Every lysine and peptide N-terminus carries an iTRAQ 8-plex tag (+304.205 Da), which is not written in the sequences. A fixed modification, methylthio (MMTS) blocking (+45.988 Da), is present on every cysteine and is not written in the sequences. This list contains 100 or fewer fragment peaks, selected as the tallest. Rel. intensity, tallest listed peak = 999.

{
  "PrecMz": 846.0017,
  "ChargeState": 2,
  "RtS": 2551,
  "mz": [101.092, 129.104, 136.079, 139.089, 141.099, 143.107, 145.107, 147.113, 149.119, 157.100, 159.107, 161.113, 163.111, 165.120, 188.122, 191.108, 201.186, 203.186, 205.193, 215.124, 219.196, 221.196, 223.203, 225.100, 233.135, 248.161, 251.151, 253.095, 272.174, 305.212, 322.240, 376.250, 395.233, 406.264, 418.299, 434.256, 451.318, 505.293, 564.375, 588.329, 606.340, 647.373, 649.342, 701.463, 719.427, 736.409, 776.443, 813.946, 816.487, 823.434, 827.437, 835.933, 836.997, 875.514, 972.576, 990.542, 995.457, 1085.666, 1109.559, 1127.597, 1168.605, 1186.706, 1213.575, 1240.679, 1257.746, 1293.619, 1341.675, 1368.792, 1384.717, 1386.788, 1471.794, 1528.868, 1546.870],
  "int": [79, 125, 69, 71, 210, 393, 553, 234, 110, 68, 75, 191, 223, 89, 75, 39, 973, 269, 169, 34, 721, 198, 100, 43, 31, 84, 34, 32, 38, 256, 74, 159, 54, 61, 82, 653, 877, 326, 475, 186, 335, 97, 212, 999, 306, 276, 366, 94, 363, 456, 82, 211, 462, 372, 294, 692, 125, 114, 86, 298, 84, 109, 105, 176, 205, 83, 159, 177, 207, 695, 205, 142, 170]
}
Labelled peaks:
- y_3, 701.463
- y_1, 451.318
- b_7, 990.542
- b_1, 434.256
- prec-H2O^2, 836.997
- b_6, 875.514
- b_5, 776.443
- y_4, 816.487
- b_3, 606.340
- b_2, 505.293
- b_4, 719.427
- b_8, 1127.597
- y_6, 972.576
- whole tag, 305.212
- y_9, 1257.746
- b_3-H2O, 588.329
- b_9, 1240.679
- y_7, 1085.666
- y_8, 1186.706
- a_1, 406.264
- internal N[+0.9840]H-CO, 225.100
- internal HI, 251.151
- internal N[+0.9840]H, 253.095
Leading candidate: EATIGVN[+0.9840]HIK (0.99)
Formula: C61[13C]14H127N19[15N]2O22
Monoisotopic mass: 1689.9875 Da
Precursor error: +0.8 ppm
Bond coverage: 9 of 9
Precursor neutral mass: 1689.989 Da

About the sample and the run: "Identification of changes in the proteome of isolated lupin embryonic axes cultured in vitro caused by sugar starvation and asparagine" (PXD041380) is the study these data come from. The study's record names Lupinus albus and Lupinus mutabilis. Recorded for this sample: material: embryonic axes; time: 96 h in vitro culture; medium: Heller medium. The protease here was trypsin. Spectra from Q Exactive.